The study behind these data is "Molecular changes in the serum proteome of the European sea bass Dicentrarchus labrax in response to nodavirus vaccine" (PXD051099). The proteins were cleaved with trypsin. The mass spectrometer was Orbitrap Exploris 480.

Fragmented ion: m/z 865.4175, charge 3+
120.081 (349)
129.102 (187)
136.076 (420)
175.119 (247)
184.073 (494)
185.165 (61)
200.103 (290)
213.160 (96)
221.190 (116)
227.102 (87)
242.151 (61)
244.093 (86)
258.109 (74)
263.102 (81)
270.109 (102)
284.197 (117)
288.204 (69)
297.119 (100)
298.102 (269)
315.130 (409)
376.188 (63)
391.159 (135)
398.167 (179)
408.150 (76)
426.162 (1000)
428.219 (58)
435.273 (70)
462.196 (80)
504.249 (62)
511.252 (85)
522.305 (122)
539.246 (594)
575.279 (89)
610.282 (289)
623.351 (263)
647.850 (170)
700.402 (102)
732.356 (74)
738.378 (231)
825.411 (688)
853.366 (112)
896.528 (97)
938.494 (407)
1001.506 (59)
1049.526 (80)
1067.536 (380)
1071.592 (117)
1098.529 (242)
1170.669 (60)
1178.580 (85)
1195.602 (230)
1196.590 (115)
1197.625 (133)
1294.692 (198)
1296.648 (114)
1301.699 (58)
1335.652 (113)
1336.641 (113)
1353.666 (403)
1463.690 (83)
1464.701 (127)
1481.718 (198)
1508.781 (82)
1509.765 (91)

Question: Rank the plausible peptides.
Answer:
1. (-17.03)-QDAQLAQDFIQGTQELSDTSFIR - 99%

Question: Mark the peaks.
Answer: y1 at 175.119 | y2 at 288.204 | y3 at 435.273 | y4 at 522.305 | y5 at 623.351 | y6 at 738.378 | y7 at 825.411 | y8 at 938.494 | y9 at 1067.536 | y10 at 1195.602 | y11 at 1296.648 | y12 at 1353.666 | y13 at 1481.718 | b3 at 298.102 | b4 at 426.162 | b5 at 539.246 | b6 at 610.282 | b8 at 853.366 | y9-18 at 1049.526 | y10-17 at 1178.580 | y12-18 at 1335.652 | y12-17 at 1336.641 | y13-17 at 1464.701 | y13-18(2+) at 732.356 | b4-18 at 408.150 | a3 at 270.109 | a4 at 398.167 | a5 at 511.252 | internal AQ at 200.103 | internal QL at 242.151 | internal QD at 244.093 | internal QE at 258.109 | internal DF at 263.102 | internal DAQ at 315.130 | internal DFI at 376.188 | internal QDF at 391.159 | internal AQDF at 462.196 | internal QDFI at 504.249 | imm(F) at 120.081

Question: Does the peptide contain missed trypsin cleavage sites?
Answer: None present.